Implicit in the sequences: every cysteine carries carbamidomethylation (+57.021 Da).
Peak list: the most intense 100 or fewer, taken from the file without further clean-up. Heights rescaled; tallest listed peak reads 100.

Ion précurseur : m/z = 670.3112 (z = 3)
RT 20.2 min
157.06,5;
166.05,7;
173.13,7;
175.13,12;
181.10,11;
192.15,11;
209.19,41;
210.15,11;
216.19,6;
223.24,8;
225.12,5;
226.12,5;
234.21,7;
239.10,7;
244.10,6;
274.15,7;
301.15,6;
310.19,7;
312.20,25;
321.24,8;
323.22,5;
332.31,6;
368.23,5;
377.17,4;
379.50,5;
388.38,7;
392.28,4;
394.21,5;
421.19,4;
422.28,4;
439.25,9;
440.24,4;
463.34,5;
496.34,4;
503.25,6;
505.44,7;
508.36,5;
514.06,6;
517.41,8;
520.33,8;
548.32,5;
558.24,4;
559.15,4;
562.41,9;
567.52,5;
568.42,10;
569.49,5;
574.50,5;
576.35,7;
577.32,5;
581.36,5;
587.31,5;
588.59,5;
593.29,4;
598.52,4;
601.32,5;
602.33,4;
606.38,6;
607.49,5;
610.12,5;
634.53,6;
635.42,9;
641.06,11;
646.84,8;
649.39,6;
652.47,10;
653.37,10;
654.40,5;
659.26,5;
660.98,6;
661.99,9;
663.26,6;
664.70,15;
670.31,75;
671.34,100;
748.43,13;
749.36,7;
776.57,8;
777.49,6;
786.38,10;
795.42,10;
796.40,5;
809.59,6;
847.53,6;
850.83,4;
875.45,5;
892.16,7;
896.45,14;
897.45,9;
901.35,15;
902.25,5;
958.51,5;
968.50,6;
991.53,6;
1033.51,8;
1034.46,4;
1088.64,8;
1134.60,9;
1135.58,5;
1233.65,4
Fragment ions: b2 209.19 | y2-H2O 216.19 | y2 234.21 | b3 310.19 | y3 321.24 | b6++ 332.31 | y4 392.28 | b4 439.25 | y9++ 517.41 | y5 520.33 | b5 576.35 | y6 635.42 | parent-H2O+++ 664.70 | a7 748.43 | y7 795.42 | y7 isotope 796.40 | b14++ 809.59 | a8 847.53 | b8 875.45 | y8 896.45 | y8 isotope 897.45 | y16++ 901.35 | b9-H2O 958.51 | y9 1033.51 | y9 isotope 1034.46 | y10 1134.60 | y10 isotope 1135.58 | y11 1233.65
First choice: AHTEHSLVTHTCDQASSK (very high)
Modified residues: only the fixed ones | Formula: C81H129N27O31S | Intensity explained: 29% | Bonds covered: 15 of 17 | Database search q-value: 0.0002 | Protein: Uncharacterized protein (Tb03.25B21.30, Q57XK5) | Precursor neutral mass: 2007.912 Da | Residues whose order the peaks leave open: A1-H2, S17-K18

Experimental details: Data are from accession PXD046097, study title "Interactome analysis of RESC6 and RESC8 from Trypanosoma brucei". The material is from Trypanosoma brucei. Recorded for this sample: strain: procyclic form 29-13; material: mitochondrial extract; extract: streptavidin pulldown of biotinylated proteins; genotype: RESC8-TurboID, RESC14 RNAi. Digestion was done with trypsin. Run on Orbitrap Fusion Lumos, fragmented with HCD. Expect fragment mass errors of up to 0.5 m/z.